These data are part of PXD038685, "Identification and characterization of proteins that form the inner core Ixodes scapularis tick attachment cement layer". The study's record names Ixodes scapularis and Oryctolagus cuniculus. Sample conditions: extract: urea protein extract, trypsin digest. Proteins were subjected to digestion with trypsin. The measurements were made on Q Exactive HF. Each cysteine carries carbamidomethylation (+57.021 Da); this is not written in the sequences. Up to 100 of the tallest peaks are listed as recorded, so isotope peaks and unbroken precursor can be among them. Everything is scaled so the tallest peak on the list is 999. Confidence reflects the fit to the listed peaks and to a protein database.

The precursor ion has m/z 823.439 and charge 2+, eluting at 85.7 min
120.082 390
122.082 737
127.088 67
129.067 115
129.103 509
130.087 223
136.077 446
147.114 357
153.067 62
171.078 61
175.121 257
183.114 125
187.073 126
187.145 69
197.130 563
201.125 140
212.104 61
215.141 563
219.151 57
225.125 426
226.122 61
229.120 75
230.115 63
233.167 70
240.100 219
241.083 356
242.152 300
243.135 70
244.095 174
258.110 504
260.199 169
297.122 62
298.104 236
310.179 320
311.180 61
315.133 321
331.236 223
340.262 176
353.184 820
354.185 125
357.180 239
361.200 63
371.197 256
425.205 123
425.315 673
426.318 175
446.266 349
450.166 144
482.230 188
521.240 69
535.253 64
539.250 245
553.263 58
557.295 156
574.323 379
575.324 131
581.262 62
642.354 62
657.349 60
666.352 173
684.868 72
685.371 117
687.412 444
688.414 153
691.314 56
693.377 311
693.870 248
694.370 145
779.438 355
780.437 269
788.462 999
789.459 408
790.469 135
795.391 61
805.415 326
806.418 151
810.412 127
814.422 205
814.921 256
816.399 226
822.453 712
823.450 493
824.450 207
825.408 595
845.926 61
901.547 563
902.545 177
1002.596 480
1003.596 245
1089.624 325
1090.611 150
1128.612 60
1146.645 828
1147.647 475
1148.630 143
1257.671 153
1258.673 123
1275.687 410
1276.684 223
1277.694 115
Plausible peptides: {"ELQEGSTLTLQDALK": "99%"}
PTMs: none
Theoretical neutral mass: 1644.8570 Da
Intensity explained: 58%
Backbone bonds with an ion: 13 of 14
Protein: 3-hydroxyisobutyryl-CoA hydrolase, mitochondrial (IscW_ISCW010016, B7Q288)
Location: 312-326
Order taken from the database: E1-L2
Identified fragments: y1-H2O (129.103), y1-NH3 (130.087), y1 (147.114), int(EG) (187.073), a2 (215.141), b2-H2O (225.125), int(QE-CO) (230.115), int(QE-H2O) (240.100), int(LQ) (242.152), b2 (243.135), int(QD) (244.095), int(QE) (258.110), y2 (260.199), int(QEG-H2O) (297.122), int(QEG) (315.133), y3 (331.236), b3-H2O (353.184), b3-H2O iso1 (354.185), int(LQD) (357.180), b3 (371.197), y4 (446.266), b4-H2O (482.230), b5-H2O (539.250), y5-NH3 (557.295), y5 (574.323), y5 iso1 (575.324), y6 (687.412), y6 iso1 (688.414), y13-H2O 2+ (693.377), y13-NH3 2+ (693.870), y13-NH3 2+ iso1 (694.370), y7 (788.462), y7 iso1 (789.459), y7 iso2 (790.469), precursor-NH3 2+ (814.921), y8 (901.547), y8 iso1 (902.545), y9 (1002.596), y9 iso1 (1003.596), y10 (1089.624), y11 (1146.645), y11 iso1 (1147.647), y12-H2O (1257.671), y12-H2O iso1 (1258.673), y12 (1275.687), y12 iso1 (1276.684), y12 iso2 (1277.694)